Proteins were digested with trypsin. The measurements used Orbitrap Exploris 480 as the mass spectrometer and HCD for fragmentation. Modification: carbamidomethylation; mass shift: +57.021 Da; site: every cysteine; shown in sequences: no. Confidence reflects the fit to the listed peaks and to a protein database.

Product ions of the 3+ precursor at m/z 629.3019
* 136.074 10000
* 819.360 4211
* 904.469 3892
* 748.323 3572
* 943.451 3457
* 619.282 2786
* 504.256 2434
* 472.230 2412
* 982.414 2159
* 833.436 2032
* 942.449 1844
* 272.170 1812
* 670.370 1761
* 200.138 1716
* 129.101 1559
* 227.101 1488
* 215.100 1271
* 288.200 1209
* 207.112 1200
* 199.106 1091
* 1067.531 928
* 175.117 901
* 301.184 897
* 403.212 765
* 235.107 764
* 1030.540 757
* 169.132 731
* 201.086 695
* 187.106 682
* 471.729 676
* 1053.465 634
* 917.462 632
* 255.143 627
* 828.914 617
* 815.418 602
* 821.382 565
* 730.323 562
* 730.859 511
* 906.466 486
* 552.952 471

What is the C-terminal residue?
It is arginine (R).

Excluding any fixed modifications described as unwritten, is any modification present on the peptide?
Negative.

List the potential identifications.
KAVELEYAYAEDTMPR
Match confidence: very strong, 99%
Competing matches: none

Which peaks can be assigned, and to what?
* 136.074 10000 [imm(Y)]
* 819.360 4211 [y7]
* 904.469 3892 [b8]
* 748.323 3572 [y6]
* 943.451 3457 [precursor 2+]
* 619.282 2786 [y5]
* 504.256 2434 [y4]
* 472.230 2412 [none]
* 982.414 2159 [y8]
* 833.436 2032 [b7]
* 942.449 1844 [none]
* 272.170 1812 [y2]
* 670.370 1761 [b6]
* 200.138 1716 [b2]
* 129.101 1559 [none]
* 227.101 1488 [none]
* 215.100 1271 [none]
* 288.200 1209 [none]
* 207.112 1200 [YA-CO internal]
* 199.106 1091 [none]
* 1067.531 928 [b9]
* 175.117 901 [y1]
* 301.184 897 [none]
* 403.212 765 [y3]
* 235.107 764 [YA internal]
* 1030.540 757 [none]
* 169.132 731 [none]
* 201.086 695 [AE internal]
* 187.106 682 [none]
* 471.729 676 [none]
* 1053.465 634 [y9]
* 917.462 632 [none]
* 255.143 627 [y2-NH3]
* 828.914 617 [none]
* 815.418 602 [b7-H2O]
* 821.382 565 [none]
* 730.323 562 [none]
* 730.859 511 [none]
* 906.466 486 [none]
* 552.952 471 [none]

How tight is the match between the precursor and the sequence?
From the calculated m/z, 629.3049, an error of -4.7 ppm follows.

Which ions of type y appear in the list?
y1, y2, y3, y4, y5, y6, y7, y8 and y9.

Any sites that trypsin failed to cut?
Yes, 1: after K1.

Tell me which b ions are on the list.
b2, b6, b7, b8 and b9.